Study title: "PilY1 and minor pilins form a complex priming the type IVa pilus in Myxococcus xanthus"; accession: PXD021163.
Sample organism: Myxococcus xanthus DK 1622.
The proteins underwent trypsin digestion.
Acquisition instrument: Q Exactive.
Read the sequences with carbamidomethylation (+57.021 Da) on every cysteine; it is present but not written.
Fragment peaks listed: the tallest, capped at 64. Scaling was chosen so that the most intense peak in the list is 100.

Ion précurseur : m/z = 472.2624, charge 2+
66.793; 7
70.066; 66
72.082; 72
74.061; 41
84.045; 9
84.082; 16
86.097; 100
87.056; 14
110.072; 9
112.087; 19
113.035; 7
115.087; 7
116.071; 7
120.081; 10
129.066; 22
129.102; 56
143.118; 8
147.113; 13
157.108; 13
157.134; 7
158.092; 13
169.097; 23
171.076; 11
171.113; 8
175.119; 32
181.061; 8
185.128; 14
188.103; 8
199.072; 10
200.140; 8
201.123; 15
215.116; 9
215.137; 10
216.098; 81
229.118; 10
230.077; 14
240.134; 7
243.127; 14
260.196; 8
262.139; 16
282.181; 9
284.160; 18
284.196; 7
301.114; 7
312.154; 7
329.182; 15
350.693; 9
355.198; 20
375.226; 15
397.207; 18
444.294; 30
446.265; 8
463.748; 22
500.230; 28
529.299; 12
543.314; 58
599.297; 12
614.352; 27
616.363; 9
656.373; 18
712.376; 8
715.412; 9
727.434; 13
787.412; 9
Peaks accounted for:
  175.119 y1
  444.294 y4
  656.373 y6
  787.412 y7
  500.230 b4
  599.297 b5
  712.376 b6
  157.108 y1-H2O
  158.092 y1-NH3
  215.116 y2-NH3
  463.748 p-NH3++
  312.154 PDV internal
  70.066 imm P
  72.082 imm V
  86.097 imm L/I
  112.087 imm R-NH3
Best hit: RMPDVLGR - confident, 99%
Modifications: none | Formula: C39H70N14O11S | Calculated monoisotopic mass: 942.5069 Da | Error: +3.5 ppm | Share of listed intensity explained: 38% | Bonds covered: 6 of 7 | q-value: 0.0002 | Protein's organism: Myxococcus xanthus